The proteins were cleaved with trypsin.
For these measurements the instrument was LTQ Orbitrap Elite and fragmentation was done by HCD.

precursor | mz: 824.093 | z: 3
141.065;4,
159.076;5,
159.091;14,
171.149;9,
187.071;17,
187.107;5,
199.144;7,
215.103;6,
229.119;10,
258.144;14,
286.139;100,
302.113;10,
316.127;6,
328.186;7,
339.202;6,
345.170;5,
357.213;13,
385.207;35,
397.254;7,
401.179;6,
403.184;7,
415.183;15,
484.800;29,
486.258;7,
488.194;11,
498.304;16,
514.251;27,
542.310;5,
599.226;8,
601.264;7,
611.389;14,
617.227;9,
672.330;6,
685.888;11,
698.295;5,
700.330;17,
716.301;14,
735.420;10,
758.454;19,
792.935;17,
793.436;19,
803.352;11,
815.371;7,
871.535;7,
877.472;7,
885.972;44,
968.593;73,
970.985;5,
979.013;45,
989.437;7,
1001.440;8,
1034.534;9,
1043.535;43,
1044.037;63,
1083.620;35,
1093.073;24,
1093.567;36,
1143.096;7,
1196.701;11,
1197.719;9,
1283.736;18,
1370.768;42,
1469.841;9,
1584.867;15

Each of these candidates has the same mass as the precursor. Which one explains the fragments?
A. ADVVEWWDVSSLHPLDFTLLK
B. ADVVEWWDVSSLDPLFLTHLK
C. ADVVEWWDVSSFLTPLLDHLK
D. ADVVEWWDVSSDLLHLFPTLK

Best fit: B

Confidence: very strong
Fragment assignments: 286.139 is b_3, 968.593 is y_8, 1044.037 is y_17^2+ isotope, 979.013 is y_16^2+, 885.972 is y_15^2+, 1043.535 is y_17^2+, 1370.768 is y_12, 1093.567 is y_18^2+ isotope, 1083.620 is y_9, 385.207 is b_4, 484.800 is y_8^2+, 514.251 is b_5, 1093.073 is y_18^2+, 758.454 is y_6, 793.436 is y_14^2+ isotope, 1283.736 is y_11, 187.071 is b_2, 792.935 is y_14^2+, 700.330 is b_6, 498.304 is y_4, 1584.867 is y_14, 159.091 is Imm-W, 258.144 is a_3, 611.389 is y_5, 357.213 is a_4, 685.888 is y_12^2+, 1196.701 is y_10, 488.194 is internal-WWD, 229.119 is internal-VE, 302.113 is internal-WD, 735.420 is y_13^2+, 171.149 is internal-VV-28, 1034.534 is y_17-18^2+, 1469.841 is y_13, 1001.440 is b_8, 397.254 is y_3, 486.258 is a_5, 199.144 is internal-VV, 328.186 is internal-VVE, 403.184 is internal-SSLD, 871.535 is y_7, 672.330 is a_6, 215.103 is internal-DV, 401.179 is internal-WDV, 316.127 is internal-EW, 187.107 is internal-VS, 159.076 is a_2, 542.310 is y_9^2+